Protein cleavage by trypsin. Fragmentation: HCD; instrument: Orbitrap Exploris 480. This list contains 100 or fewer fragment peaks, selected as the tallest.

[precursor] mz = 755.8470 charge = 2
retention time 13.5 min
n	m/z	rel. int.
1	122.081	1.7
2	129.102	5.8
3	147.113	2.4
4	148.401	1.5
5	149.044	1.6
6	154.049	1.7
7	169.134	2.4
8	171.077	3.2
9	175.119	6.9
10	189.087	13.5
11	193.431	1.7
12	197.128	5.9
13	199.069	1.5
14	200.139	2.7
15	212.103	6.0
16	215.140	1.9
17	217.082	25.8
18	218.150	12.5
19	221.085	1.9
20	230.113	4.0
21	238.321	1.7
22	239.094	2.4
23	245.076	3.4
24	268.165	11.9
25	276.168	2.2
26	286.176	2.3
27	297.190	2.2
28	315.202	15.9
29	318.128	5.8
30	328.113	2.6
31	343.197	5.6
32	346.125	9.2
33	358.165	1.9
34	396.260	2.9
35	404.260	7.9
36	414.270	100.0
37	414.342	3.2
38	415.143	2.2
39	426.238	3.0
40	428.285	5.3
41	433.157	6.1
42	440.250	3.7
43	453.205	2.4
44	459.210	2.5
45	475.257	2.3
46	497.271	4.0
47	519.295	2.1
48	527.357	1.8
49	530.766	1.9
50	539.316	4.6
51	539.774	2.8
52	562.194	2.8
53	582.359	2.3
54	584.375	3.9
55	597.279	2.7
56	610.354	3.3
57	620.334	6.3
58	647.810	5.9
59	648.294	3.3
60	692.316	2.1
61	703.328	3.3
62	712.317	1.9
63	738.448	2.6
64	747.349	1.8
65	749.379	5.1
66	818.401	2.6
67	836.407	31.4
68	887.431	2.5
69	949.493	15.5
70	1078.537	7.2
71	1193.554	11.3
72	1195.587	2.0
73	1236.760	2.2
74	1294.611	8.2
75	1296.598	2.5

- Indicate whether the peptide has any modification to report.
  No, there is none to report.

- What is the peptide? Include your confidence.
  1. SETDELSETDKTR [0.99]

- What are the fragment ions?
  175.119 → y1
189.087 → a2
199.069 → b2-18
217.082 → b2
276.168 → y2
318.128 → b3
328.113 → int. ETD-18
346.125 → int. ETD
404.260 → y3
415.143 → b4-18
433.157 → b4
459.210 → int. TDEL
475.257 → y8(2+)
519.295 → y4
530.766 → y9-18(2+)
539.774 → y9(2+)
562.194 → b5
597.279 → y10(2+)
620.334 → y5
647.810 → y11(2+)
703.328 → y12-18(2+)
712.317 → y12(2+)
749.379 → y6
818.401 → y7-18
836.407 → y7
949.493 → y8
1078.537 → y9
1193.554 → y10
1294.611 → y11

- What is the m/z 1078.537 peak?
  m/z 1078.537 is labelled y9, which refers to the last 9 residues (ELSETDKTR), charge 1+.

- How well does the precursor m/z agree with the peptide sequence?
  The computed m/z is 755.8470; the error is therefore 0.0 ppm.

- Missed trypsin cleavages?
  Missed cleavages: 1; C-terminal to K11.